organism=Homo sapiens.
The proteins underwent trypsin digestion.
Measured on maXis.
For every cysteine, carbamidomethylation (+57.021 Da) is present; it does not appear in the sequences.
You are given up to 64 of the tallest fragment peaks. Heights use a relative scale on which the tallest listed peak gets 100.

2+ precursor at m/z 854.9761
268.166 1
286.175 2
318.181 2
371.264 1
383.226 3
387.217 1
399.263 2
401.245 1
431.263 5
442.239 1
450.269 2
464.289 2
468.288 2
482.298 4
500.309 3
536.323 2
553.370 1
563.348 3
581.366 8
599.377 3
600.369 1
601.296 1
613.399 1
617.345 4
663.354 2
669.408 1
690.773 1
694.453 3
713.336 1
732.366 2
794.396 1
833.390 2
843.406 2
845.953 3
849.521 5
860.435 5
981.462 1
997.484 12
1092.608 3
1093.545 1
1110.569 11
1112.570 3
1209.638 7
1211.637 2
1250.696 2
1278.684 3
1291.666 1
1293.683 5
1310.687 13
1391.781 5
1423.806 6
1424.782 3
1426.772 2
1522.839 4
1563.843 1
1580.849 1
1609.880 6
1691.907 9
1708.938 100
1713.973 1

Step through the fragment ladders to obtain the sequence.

Precursor (2+) at m/z 854.9761: neutral mass 1707.938 Da.

y series from the C-terminal end, starting value H2O + H+ (19.018):
y(n) 318.181: +299.163 = possibly L/I + W (order not shown)
y(n) 431.263: +113.082 = L/I
y(n) 617.345: +186.082 = W
y(n) 732.366: +115.021 = D
y(n) 860.435: +128.069 = Q
y(n) 997.484: +137.049 = H
y(n) 1110.569: +113.085 = L/I
y(n) 1209.638: +99.069 = V
y(n) 1310.687: +101.049 = T
y(n) 1522.839: +212.152 = possibly L/I + V (order not shown)
y(n) 1609.880: +87.041 = S
How far from the last y ion to MH+? 99.06 = V

Starting from a proton (1.007), the b series reads from the N-terminus:
b(n) 286.175: +285.168 = possibly V + W (order not shown)
b(n) 399.263: +113.088 = L/I
b(n) 500.309: +101.046 = T
b(n) 599.377: +99.068 = V
b(n) 849.521: +250.144 = possibly H + L/I (order not shown)
b(n) 1092.608: +243.087 = possibly D + Q, or E + N, or G + W (order not shown)
b(n) 1278.684: +186.076 = W
b(n) 1391.781: +113.097 = L/I
Remaining mass between the last b ion and MH+ - H2O: 299.15 = possibly L/I + W (order not shown)

Joining the ladders at b 286.175 and y 1522.839: 99.06 = V

From these steps alone: VSVLTVLHQDWL[299.163]. Mass does not tell L from I, so L stands for either.

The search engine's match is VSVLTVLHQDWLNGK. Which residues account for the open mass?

NGK accounts for the 299.163 gap (calc. 299.159).
Calculated mass 1707.931 Da; observed 1707.938 Da.

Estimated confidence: 99%
Assigned peaks: b3-18 = 268.166; b3 = 286.175; y3 = 318.181; a4 = 371.264; b4 = 399.263; y4 = 431.263; b5-18 = 482.298; b5 = 500.309; b6-18 = 581.366; b6 = 599.377; y5 = 617.345; b7-18 = 694.453; y6 = 732.366; y7-17 = 843.406; b8 = 849.521; y7 = 860.435; y8 = 997.484; b10 = 1092.608; y9-17 = 1093.545; y9 = 1110.569; y10 = 1209.638; a11 = 1250.696; b11 = 1278.684; y11 = 1310.687; b12 = 1391.781; y13 = 1522.839; y14 = 1609.880; prec = 1708.938